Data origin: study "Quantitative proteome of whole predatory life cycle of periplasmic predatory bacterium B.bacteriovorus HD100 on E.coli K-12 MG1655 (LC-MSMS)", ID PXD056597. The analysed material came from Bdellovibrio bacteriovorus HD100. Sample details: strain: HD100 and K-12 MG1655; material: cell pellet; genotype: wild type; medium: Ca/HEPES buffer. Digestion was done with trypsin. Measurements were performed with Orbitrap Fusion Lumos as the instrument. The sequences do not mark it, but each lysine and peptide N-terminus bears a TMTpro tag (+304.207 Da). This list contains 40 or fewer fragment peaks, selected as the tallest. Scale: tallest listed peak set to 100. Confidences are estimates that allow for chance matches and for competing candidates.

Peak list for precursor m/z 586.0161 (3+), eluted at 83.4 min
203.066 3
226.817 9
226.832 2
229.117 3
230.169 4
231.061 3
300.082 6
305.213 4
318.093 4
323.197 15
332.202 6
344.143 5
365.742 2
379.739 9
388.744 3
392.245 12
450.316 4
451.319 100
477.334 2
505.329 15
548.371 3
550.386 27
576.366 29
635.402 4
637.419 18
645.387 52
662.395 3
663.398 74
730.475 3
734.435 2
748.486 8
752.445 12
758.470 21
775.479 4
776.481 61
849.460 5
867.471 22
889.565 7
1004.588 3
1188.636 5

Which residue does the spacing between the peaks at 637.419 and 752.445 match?
Here the gap is 115.026, a match for aspartate (D) with its residue mass of 115.027.

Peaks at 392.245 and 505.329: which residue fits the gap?
Measured gap 113.084 versus residue mass 113.084: a match to leucine or isoleucine (L/I).

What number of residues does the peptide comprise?
11 residues.

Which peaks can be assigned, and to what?
451.319 [y1]; 550.386 [y2]; 637.419 [y3]; 752.445 [y4]; 867.471 [y5]; 392.245 [b1]; 505.329 [b2]; 576.366 [b3]; 663.398 [b4]; 776.481 [b5]; 889.565 [b6]; 1004.588 [b7]; 734.435 [y4-18]; 849.460 [y5-18]; 645.387 [b4-18]; 758.470 [b5-18]; 1188.636 [b9-18]; 477.334 [a2]; 548.371 [a3]; 635.402 [a4]; 748.486 [a5]; 203.066 [DS internal]; 229.117 [ID internal]; 231.061 [DD internal]; 300.082 [DDS-18 internal]; 318.093 [DDS internal]; 344.143 [IDD internal]; 305.213 [intact tag]

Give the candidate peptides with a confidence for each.
SIASLIDDSVK (confident, 99%)